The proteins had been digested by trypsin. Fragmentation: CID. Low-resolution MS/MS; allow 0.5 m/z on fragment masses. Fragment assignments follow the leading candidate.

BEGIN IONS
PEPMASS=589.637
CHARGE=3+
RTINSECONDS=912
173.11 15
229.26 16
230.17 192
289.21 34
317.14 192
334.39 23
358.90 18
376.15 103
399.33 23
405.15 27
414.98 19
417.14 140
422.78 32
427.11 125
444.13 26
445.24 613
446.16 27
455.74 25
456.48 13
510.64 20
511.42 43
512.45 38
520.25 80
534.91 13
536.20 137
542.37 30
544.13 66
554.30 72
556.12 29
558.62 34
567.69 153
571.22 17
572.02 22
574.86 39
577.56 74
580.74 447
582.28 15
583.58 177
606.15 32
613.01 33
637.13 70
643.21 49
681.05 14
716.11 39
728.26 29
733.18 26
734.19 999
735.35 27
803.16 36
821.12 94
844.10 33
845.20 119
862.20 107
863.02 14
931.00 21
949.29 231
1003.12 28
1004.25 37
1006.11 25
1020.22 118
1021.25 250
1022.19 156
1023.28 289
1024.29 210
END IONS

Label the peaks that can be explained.
- y5++, 230.17
- y8, 728.26
- b3, 582.28
- b6++, 455.74
- b7++, 520.25
- a3, 554.30

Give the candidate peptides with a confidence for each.
[+229.1629]-HQSVQTEDGPGGVAR
Reliability: secure

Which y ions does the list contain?
y5 and y8.

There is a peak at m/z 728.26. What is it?
Identity of m/z 728.26: y8 - the last 8 residues (DGPGGVAR), charge 1+.

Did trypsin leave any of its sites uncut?
There are none.

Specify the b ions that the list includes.
b3, b6 and b7.